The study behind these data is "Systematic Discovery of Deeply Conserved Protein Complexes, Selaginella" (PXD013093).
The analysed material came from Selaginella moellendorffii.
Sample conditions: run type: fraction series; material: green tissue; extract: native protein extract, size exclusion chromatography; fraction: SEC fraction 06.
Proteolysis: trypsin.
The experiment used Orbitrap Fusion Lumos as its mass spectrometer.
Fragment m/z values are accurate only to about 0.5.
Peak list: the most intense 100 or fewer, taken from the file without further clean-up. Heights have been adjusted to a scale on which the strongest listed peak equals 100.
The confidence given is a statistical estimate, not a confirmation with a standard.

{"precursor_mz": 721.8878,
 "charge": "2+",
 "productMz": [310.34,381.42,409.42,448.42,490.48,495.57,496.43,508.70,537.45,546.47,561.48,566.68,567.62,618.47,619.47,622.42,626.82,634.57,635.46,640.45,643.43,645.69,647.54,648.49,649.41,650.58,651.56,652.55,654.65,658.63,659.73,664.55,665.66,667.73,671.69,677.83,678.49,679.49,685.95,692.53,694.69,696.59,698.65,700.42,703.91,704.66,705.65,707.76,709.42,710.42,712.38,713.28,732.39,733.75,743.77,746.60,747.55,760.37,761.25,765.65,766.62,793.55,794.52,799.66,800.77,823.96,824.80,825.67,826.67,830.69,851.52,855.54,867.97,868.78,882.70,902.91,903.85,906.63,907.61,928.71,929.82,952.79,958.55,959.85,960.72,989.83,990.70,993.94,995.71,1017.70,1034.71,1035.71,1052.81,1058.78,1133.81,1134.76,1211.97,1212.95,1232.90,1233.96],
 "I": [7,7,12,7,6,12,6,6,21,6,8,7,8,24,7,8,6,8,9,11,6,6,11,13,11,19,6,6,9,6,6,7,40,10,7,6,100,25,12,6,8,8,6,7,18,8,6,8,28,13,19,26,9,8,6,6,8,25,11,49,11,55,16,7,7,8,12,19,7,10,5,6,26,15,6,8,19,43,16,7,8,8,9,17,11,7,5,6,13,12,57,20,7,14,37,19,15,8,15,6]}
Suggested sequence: LPVVQIDPSFDGR (0.99)
Modified residues: none
Error: +3.1 ppm
Intensity explained: 45%
Observed mass: 1441.761 Da
Annotated peaks: 678.49 y6, 793.55 y7, 906.63 y8, 1034.71 y9, 1133.81 y10, 1232.90 y11, 665.66 y12^2, 310.34 b3, 409.42 b4, 537.45 b5, 650.58 b6, 765.65 b7, 747.55 b7-18, 381.42 a4, 713.28 precursor-18^2, 651.56 b6 M+1, 679.49 y6 M+1, 766.62 b7 M+1, 794.52 y7 M+1, 907.61 y8 M+1, 1035.71 y9 M+1, 1134.76 y10 M+1, 1233.96 y11 M+1